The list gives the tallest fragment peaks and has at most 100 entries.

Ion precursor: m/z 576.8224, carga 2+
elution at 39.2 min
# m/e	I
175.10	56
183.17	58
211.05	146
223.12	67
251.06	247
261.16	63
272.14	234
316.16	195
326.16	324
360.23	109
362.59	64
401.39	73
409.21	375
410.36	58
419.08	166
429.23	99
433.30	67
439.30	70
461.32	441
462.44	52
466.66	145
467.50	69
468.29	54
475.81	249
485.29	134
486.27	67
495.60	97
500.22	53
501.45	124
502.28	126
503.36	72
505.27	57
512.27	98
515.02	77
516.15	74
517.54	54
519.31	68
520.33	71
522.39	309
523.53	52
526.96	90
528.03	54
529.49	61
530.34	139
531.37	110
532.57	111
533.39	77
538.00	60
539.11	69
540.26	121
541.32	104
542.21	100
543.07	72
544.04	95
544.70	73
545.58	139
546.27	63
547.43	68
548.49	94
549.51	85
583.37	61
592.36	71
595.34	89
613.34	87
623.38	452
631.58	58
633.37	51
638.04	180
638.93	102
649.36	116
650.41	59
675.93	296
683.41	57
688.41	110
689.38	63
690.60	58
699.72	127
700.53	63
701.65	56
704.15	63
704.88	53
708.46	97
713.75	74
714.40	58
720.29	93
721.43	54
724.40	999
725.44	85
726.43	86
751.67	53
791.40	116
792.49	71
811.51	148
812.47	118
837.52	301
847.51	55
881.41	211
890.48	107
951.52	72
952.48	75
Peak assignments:
724.40  y6
623.38  y5
409.21  y3
522.39  y4
837.52  y7
475.81  y8(2+)
272.14  y2
881.41  b8
316.16  b3
530.34  b5
502.28  a5
429.23  b4
512.27  b5-18
613.34  b6-18
726.43  b7-18
725.44  y6 isotope
410.36  y3 isotope
505.27  y4-17
523.53  y4 isotope
Proposed sequence: SDILTTIHPR
Estimated confidence: 0.99
PTMs: none
Chemical formula: C50H85N15O16
Monoisotopic mass: 1151.6299 Da
Mass error: +0.3 ppm
Matched intensity: 35%
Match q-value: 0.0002
Protein: Protein ECM30 (ECM30, Q06673)
Taxon: Saccharomyces cerevisiae
Order not fixed by the main ion series: S1-D2, P9-R10

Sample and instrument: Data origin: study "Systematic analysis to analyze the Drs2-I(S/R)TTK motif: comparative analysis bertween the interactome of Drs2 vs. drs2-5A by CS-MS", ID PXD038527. Organism of origin: Saccharomyces cerevisiae. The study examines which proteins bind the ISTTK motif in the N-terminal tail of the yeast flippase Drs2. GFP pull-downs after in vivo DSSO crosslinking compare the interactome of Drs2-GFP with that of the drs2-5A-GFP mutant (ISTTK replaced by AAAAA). Conditions of this sample: material: cells; treatment: DSSO crosslinking 2.5 mM; extract: GFP-Trap pull-down. The digesting enzyme was trypsin. Acquired on LTQ Orbitrap Velos with CID. Fragment tolerance: 0.5 m/z.